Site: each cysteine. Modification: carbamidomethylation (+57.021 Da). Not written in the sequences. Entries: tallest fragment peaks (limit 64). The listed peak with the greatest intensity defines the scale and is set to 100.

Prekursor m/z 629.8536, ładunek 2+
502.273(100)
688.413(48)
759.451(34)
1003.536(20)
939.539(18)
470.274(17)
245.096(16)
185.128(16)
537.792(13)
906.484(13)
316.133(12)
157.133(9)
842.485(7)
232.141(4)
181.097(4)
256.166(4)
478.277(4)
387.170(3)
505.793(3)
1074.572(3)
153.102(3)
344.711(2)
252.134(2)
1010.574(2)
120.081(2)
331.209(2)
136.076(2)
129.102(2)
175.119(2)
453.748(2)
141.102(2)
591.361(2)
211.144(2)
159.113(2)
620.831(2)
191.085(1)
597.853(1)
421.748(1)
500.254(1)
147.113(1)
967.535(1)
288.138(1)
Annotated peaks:
- 175.119: y1 +R
- 232.141: y2 +G
- 331.209: y3 +V
- 478.277: y4 +F
- 591.361: y5 +L
- 688.413: y6 +P
- 344.711: y6++
- 759.451: y7 +A
- 906.484: y8 +M[+15.9949]
- 453.748: y8++
- 1003.536: y9 +P
- 502.273: y9++
- 1074.572: y10 +A
- 537.792: y10++
- 185.128: b2 +LA
- 256.166: b3 +A
- 500.254: b5 +PM[+15.9949]
- 842.485: y8-CH4SO
- 421.748: y8-CH4SO++
- 939.539: y9-CH4SO
- 470.274: y9-CH4SO++
- 1010.574: y10-CH4SO
- 505.793: y10-CH4SO++
- 157.133: a2
- 597.853: precursor-CH4SO++
- 211.144: int PL
- 245.096: int PM[+15.9949]
- 316.133: int APM[+15.9949]
- 387.170: int AAPM[+15.9949]
- 120.081: imm F
Best match: LAAPM[+15.9949]APLFVGR (99%)
Backbone bonds with an ion: 10 of 11; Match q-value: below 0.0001; Protein: DUF676 domain-containing protein (KIW84_071827, A0A9D4VKI8); Location: 256-267; Order taken from the database: L1-A2

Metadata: The sample was prepared from Lathyrus oleraceus. Experimental condition: material: chloroplast membrane fraction; extract: sucrose gradient membrane fraction, in-gel tryptic digest. Peptides were generated by digestion with trypsin. Measured on Orbitrap Eclipse.